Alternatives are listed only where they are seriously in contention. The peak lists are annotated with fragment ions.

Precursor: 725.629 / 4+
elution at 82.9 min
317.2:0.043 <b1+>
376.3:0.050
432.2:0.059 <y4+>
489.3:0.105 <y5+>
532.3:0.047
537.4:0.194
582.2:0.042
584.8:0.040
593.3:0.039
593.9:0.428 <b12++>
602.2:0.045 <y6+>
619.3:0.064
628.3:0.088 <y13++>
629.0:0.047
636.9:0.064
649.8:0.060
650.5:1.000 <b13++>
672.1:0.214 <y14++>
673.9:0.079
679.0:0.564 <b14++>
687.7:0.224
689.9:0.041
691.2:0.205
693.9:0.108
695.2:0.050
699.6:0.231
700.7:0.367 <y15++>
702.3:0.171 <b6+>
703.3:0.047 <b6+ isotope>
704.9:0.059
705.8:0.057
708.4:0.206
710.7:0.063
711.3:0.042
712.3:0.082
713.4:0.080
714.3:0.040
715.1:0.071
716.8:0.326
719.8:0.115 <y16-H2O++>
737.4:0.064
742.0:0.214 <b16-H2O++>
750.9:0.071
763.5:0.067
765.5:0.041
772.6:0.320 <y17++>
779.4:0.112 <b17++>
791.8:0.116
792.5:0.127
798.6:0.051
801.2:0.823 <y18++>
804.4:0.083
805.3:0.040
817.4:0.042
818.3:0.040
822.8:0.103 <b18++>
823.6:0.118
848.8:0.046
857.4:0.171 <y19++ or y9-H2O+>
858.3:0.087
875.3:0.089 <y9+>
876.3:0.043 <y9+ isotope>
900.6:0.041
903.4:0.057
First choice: (tmt)-SPGGSSGGEGALIGSGGSPLGLGTDIGGSIR (probable)
Intensity explained: 58%; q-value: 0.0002; Source protein: Fatty-acid amide hydrolase 1 (Faah, O08914); Residues: 213-243; Species: Mus musculus; Precursor neutral mass: 2898.487 Da; Order taken from the database: P2-S6, G7-L12, S15-G16, P19-L22, G23-D25, G28-R31

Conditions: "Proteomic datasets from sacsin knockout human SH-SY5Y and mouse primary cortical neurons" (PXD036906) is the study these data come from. The sample derives from Mus musculus. Enzyme: trypsin. Precursor fragmentation: CID. Fragment m/z values are accurate only to about 0.5.